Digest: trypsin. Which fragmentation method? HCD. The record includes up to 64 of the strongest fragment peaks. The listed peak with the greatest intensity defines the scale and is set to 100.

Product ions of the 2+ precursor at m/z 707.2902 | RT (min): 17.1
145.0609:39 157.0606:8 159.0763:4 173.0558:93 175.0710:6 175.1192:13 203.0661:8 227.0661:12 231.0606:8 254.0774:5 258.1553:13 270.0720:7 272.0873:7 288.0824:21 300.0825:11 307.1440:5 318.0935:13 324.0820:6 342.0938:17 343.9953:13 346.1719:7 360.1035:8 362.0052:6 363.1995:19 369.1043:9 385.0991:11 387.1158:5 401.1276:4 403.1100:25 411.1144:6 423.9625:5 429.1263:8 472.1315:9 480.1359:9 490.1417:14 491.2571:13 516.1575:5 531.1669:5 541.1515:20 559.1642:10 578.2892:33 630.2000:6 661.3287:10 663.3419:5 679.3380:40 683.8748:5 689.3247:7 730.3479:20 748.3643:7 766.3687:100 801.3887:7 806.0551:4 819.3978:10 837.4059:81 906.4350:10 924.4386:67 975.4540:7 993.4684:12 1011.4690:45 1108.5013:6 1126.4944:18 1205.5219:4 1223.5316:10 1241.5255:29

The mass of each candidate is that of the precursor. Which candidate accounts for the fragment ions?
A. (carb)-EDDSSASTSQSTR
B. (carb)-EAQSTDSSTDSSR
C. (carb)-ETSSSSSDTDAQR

(A)
Tally of matched b and y ions: 15 for A, 3 for B and 3 for C.

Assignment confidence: high
Fragment annotation:
* 175.12 = y_1
* 363.20 = y_3
* 491.26 = y_4
* 578.29 = y_5
* 679.34 = y_6
* 766.37 = y_7
* 837.41 = y_8
* 924.44 = y_9
* 1011.47 = y_10
* 1126.49 = y_11
* 1241.53 = y_12
* 173.06 = b_1
* 288.08 = b_2
* 403.11 = b_3
* 490.14 = b_4
* 258.16 = y_2-H2O
* 346.17 = y_3-NH3
* 661.33 = y_6-H2O
* 748.36 = y_7-H2O
* 819.40 = y_8-H2O
* 906.44 = y_9-H2O
* 993.47 = y_10-H2O
* 270.07 = b_2-H2O
* 385.10 = b_3-H2O
* 472.13 = b_4-H2O
* 559.16 = b_5-H2O
* 630.20 = b_6-H2O
* 145.06 = a_1
* 157.06 = int. SS-H2O
* 159.08 = int. SA
* 175.07 = int. SS
* 203.07 = int. DS
* 231.06 = int. DD
* 300.08 = int. DDS-H2O
* 318.09 = int. DDS